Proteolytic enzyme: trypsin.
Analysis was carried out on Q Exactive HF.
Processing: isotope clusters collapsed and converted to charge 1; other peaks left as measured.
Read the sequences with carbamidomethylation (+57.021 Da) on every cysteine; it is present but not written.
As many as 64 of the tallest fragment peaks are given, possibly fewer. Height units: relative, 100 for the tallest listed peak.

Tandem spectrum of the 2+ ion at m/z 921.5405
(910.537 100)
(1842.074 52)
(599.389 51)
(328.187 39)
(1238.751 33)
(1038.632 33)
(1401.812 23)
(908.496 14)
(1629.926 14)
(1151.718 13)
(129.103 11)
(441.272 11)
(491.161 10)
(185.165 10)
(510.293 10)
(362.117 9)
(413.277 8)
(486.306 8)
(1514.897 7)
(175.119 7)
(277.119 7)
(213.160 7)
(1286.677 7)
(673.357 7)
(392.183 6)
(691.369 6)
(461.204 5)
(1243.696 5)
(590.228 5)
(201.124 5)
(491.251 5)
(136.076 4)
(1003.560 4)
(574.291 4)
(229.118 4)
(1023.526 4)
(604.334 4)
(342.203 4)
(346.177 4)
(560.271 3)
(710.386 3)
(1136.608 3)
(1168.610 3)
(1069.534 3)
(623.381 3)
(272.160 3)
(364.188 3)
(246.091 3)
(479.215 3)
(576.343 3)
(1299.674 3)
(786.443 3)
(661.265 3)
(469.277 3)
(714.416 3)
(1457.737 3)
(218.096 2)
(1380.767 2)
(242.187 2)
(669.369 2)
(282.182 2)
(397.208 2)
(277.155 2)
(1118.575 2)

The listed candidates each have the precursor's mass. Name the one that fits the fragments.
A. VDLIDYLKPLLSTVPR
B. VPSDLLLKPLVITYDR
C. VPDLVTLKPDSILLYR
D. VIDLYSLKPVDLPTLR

The answer is D. How many b and y ions match? 5 for A, 1 for B, 1 for C and 17 for D.

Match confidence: 99%
Assigned peaks: 136.076 [immonium Y], 175.119 [y1], 185.165 [a2], 201.124 [int SL], 213.160 [b2], 229.118 [int ID], 242.187 [int LK], 277.155 [int LY], 328.187 [b3], 342.203 [int IDL], 346.177 [int LYS-H2O], 364.188 [int LYS], 392.183 [int DLY], 413.277 [a4], 441.272 [b4], 469.277 [y4-NH3], 479.215 [int DLYS], 486.306 [y4], 576.343 [a5], 599.389 [y5], 604.334 [b5], 673.357 [b6-H2O], 691.369 [b6], 714.416 [y6], 786.443 [b7-H2O], 910.537 [y8], 1038.632 [y9], 1151.718 [y10], 1238.751 [y11], 1243.696 [b11], 1401.812 [y12], 1514.897 [y13], 1629.926 [y14], 1842.074 [precursor]